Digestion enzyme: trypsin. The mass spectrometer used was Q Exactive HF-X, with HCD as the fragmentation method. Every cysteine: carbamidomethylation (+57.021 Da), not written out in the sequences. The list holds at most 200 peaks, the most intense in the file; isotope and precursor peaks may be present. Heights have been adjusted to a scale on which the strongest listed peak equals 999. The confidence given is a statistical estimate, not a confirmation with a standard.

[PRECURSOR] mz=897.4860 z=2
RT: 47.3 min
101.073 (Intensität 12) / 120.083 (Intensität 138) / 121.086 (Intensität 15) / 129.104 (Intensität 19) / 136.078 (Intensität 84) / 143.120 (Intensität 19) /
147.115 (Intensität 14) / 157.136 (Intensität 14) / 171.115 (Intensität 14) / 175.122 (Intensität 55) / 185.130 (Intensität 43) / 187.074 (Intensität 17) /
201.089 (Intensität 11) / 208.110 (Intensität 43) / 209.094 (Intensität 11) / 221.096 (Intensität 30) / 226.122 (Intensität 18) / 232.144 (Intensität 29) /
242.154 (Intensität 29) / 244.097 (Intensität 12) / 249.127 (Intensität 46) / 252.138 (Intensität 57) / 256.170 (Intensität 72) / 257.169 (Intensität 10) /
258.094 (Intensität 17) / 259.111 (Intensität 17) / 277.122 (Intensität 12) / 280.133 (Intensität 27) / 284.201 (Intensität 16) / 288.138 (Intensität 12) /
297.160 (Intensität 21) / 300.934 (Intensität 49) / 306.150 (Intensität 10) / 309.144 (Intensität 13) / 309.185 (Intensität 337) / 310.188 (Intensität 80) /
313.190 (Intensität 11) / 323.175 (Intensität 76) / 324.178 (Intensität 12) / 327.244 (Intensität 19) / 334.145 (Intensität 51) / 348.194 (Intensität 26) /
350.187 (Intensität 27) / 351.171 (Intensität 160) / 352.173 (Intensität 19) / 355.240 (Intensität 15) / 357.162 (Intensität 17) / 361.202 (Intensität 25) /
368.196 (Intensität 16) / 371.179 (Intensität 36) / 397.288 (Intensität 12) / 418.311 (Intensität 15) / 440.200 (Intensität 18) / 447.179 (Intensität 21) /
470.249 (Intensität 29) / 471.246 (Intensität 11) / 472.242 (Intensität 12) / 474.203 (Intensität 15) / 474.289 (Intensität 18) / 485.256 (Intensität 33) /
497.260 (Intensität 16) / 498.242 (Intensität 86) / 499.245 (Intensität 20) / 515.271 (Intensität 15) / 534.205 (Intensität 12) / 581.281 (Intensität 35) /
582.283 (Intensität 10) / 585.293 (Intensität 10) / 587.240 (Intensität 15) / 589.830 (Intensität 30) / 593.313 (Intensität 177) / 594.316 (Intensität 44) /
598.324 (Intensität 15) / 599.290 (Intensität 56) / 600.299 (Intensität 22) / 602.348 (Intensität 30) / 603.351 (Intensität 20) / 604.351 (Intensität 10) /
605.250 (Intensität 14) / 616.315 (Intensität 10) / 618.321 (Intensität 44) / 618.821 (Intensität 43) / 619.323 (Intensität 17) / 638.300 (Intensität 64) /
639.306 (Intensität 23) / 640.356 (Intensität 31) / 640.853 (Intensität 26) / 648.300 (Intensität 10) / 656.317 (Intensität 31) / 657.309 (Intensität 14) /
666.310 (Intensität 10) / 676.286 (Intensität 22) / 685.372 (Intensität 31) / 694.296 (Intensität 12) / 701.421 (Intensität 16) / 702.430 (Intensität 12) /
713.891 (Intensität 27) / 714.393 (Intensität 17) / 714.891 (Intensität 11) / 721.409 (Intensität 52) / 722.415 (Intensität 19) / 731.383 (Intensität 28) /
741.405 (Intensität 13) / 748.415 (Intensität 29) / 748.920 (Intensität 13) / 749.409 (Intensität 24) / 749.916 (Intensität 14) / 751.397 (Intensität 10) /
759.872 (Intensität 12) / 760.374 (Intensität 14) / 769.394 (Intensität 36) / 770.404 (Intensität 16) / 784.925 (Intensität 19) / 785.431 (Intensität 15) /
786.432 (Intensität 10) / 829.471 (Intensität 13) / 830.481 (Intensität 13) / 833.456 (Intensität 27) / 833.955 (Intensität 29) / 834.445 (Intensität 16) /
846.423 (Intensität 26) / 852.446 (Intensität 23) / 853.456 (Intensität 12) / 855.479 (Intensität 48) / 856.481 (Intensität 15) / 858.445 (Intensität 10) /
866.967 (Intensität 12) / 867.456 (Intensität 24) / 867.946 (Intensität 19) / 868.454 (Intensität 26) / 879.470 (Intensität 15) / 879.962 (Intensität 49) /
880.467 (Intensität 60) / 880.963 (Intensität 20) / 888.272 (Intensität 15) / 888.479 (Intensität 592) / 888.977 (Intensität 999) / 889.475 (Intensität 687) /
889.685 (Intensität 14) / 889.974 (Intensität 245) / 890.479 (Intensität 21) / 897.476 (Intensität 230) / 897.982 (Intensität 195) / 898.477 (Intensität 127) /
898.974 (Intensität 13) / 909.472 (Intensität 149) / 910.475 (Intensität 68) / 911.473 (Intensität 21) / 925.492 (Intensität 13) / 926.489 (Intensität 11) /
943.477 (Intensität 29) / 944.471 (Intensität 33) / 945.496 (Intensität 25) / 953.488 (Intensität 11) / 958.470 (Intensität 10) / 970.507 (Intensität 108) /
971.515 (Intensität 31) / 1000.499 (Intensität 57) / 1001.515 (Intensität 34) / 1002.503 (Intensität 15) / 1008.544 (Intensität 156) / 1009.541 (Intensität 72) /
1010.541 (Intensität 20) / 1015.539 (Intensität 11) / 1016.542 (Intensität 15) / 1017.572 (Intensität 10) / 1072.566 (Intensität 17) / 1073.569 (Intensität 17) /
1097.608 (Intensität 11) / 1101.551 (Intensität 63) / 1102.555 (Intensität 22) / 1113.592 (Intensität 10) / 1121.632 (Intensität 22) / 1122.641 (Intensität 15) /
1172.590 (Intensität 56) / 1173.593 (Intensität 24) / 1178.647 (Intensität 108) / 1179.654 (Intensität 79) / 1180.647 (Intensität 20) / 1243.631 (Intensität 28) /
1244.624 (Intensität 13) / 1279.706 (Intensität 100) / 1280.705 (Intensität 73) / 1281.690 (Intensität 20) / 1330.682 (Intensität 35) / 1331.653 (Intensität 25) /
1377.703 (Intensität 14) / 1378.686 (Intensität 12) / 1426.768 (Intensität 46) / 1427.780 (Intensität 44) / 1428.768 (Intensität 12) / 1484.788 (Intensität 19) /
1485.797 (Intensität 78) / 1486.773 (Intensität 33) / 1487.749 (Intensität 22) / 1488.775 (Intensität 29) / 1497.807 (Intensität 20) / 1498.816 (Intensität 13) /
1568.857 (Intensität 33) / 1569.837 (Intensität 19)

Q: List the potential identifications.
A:
1. QPAAFTGIVGMKPTYGR - firm, 99%

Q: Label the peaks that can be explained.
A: 175.12: y(1) +R | 232.14: y(2) +G | 593.31: y(5) +PTY | 721.41: y(6) +K | 852.45: y(7) +M | 909.47: y(8) +G | 1008.54: y(9) +V | 1121.63: y(10) +I | 1178.65: y(11) +G | 589.83: y(11)²⁺ | 1279.71: y(12) +T | 640.36: y(12)²⁺ | 1426.77: y(13) +F | 713.89: y(13)²⁺ | 1497.81: y(14) +A | 749.41: y(14)²⁺ | 1568.86: y(15) +A | 784.93: y(15)²⁺ | 833.46: y(16)²⁺ +P | 226.12: b(2) +QP | 297.16: b(3) +A | 368.20: b(4) +A | 515.27: b(5) +F | 616.32: b(6) +T | 834.45: y(7)-H2O | 208.11: b(2)-H2O | 209.09: b(2)-NH3 | 280.13: b(3)-NH3 | 350.19: b(4)-H2O | 351.17: b(4)-NH3 | 497.26: b(5)-H2O | 498.24: b(5)-NH3 | 599.29: b(6)-NH3 | 656.32: b(7)-NH3 | 769.39: b(8)-NH3 | 925.49: b(10)-NH3 | 1281.69: b(13)-NH3 | 101.07: a(1) | 888.48: precursor-H2O²⁺ | 888.98: precursor-NH3²⁺ | 143.12: int GI-CO | 171.12: int GI | 221.10: int YG | 249.13: int FT | 288.14: int FTG-H2O | 306.15: int FTG | 120.08: immonium F | 136.08: immonium Y | 121.09: immonium F 13C | 352.17: b(4)-NH3 13C | 499.25: b(5)-NH3 13C | 594.32: y(5) 13C | 600.30: b(6)-NH3 13C | 640.85: y(12)²⁺ 13C | 714.39: y(13)²⁺ 13C | 714.89: y(13)²⁺ 13C2 | 722.42: y(6) 13C | 749.92: y(14)²⁺ 13C | 770.40: b(8)-NH3 13C | 785.43: y(15)²⁺ 13C | 833.96: y(16)²⁺ 13C | 853.46: y(7) 13C | 889.48: precursor-NH3²⁺ 13C | 889.97: precursor-NH3²⁺ 13C2 | 890.48: precursor-NH3²⁺ 13C3 | 910.48: y(8) 13C | 911.47: y(8) 13C2 | 926.49: b(10)-NH3 13C | 1009.54: y(9) 13C | 1010.54: y(9) 13C2 | 1122.64: y(10) 13C | 1179.65: y(11) 13C | 1180.65: y(11) 13C2 | 1280.71: y(12) 13C | 1427.78: y(13) 13C | 1498.82: y(14) 13C